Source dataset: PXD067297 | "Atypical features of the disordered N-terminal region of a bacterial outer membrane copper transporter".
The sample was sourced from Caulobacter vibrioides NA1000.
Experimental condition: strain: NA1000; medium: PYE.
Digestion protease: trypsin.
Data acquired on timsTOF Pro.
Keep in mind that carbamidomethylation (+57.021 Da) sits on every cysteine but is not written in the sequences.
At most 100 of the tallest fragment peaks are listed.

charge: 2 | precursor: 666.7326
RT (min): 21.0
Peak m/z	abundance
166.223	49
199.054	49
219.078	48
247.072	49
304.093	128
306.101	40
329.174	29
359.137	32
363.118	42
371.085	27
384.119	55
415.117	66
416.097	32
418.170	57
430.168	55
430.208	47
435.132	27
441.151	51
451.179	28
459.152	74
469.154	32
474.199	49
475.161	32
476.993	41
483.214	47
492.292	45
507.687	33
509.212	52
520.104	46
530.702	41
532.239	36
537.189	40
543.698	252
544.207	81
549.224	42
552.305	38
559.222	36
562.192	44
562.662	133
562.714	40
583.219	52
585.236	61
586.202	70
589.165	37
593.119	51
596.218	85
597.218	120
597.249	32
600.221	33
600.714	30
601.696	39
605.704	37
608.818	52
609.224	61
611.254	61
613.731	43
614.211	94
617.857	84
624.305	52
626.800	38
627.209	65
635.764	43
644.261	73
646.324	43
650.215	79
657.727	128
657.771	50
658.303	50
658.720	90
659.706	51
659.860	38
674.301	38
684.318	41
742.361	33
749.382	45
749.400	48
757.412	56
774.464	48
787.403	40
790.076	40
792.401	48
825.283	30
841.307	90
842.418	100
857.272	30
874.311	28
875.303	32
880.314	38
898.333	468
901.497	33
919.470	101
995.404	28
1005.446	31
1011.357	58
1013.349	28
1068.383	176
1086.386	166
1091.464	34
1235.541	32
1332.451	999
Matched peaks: [(596.218, "y5"), (841.307, "y7 +NM"), (898.333, "y8 +G"), (1086.386, "y10 +GM"), (543.698, "y10(2+)"), (609.224, "y11(2+) +M"), (247.072, "b2 +DM"), (304.093, "b3 +G"), (435.132, "b4 +M"), (874.311, "b8"), (1011.357, "b9 +H"), (1068.383, "b10 +G"), (600.221, "b11(2+) +M"), (441.151, "y4-H2O"), (880.314, "y8-H2O"), (600.714, "y11-NH3(2+)"), (589.165, "b6-NH3"), (857.272, "b8-NH3"), (219.078, "a2"), (657.727, "precursor-H2O(2+)"), (1332.451, "precursor")]
Candidate peptides:
1) DMGMGNMHHGMD, probability 0.99
Modifications: none
Molecular formula: C50H77N17O18S4
Matched intensity: 43%
Cleavages seen: 10 of 11
Measured neutral mass: 1331.451 Da
Stretches of unproven order: N6-M7